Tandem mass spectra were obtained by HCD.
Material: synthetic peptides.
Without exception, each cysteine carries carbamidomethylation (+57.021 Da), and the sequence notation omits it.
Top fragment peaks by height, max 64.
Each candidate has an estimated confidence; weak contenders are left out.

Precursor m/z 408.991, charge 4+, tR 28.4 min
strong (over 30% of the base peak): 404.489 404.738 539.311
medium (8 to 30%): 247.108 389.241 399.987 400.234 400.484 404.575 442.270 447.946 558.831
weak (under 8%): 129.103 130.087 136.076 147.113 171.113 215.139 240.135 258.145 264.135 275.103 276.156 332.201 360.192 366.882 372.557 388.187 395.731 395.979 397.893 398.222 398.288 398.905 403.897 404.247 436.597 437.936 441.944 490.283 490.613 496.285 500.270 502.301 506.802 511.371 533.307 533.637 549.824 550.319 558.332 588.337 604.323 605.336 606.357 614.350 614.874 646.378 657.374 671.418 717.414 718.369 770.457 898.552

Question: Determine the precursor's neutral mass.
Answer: Applying (m/z − 1.00728) × 4 yields 1631.935 Da.

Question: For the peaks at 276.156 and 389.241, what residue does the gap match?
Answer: The step is 113.085; leucine or isoleucine (L/I) has residue mass 113.084 and matches it.

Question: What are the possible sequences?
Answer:
1) QYLLRLKNSQLEK: 0.99

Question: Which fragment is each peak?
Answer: precursor-H2O^4 = 404.489 | precursor-NH3^4 = 404.738 | y11^3 = 447.946 | b9^2 = 558.831 | y3 = 389.241 | y12^3 = 502.301 | y1 = 147.113 | y1-H2O = 129.103 | y10^2 = 614.874 | y9^3 = 372.557 | imm(Y) = 136.076 | y2-H2O = 258.145 | y1-NH3 = 130.087 | b12^3 = 496.285 | y2 = 276.156 | b9-NH3^2 = 550.319 | b3-NH3 = 388.187 | y9^2 = 558.332 | b8-NH3^2 = 506.802 | y6 = 718.369 | b9-H2O^2 = 549.824 | b10-NH3^2 = 614.350 | y11^2 = 671.418 | b5-NH3 = 657.374 | y4-NH3 = 500.270 | b2-NH3 = 275.103 | internal LRLK = 511.371 | b6-NH3 = 770.457 | internal RLK = 398.288 | y10-NH3^2 = 606.357 | b7-NH3 = 898.552 | a2 = 264.135

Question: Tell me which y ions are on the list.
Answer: y1, y2, y3, y6, y9, y10, y11 and y12.

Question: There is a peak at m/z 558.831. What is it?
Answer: The peak at m/z 558.831 belongs to b9^2, i.e. the first 9 residues (QYLLRLKNS), charge 2+.

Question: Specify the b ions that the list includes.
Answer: b9 and b12.